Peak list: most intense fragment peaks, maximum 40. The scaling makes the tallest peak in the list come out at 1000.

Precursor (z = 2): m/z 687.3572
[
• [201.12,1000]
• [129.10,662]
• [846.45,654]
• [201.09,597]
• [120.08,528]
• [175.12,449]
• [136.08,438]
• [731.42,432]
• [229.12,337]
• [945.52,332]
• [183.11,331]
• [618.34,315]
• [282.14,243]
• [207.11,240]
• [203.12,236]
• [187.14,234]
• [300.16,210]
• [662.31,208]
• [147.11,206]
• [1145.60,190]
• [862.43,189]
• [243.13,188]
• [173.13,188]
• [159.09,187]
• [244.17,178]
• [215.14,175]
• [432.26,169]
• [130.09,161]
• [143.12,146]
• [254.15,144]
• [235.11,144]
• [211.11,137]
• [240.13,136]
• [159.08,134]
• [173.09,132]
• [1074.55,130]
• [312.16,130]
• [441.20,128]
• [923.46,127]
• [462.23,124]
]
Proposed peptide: EVAEVN(deam)LWGTVR
Assignment confidence: very strong, 99%
Chemical formula: C61H96N16O20; Precursor error: +0.8 ppm; Bond coverage: 8 of 11; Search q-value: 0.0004; Source protein: D-beta-hydroxybutyrate dehydrogenase, mitochondrial (Bdh1, Q80XN0); Protein positions: 163-174; Observed mass: 1372.700 Da; Stretches of unproven order: E1-V2, G9-V11
Fragment ions:
ion	m/z
y1	175.12
y4	432.26
y5	618.34
y6	731.42
y7	846.45
y8	945.52
y9	1074.55
y10	1145.60
b2	229.12
b3	300.16
b2-H2O	211.11
b3-H2O	282.14
a2	201.12
int GT	159.08
int AE-CO	173.09
int AE	201.09
imm W	159.09

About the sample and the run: Species of origin: Mus musculus. Kidney mitochondrial membranes (20 µg) digested with trypsin in 0.5% deoxycholate for 48 h; deoxycholate removed by ethyl acetate extraction; nano C18 reverse-phase LC, 84 min gradient; Q Exactive Plus, HCD top-10 DDA, label-free. Sample conditions: material: kidney mitochondrial membranes; genotype: wild type; health: healthy; time: age 4-5 weeks. The proteins underwent trypsin digestion. How were the ions fragmented? By HCD.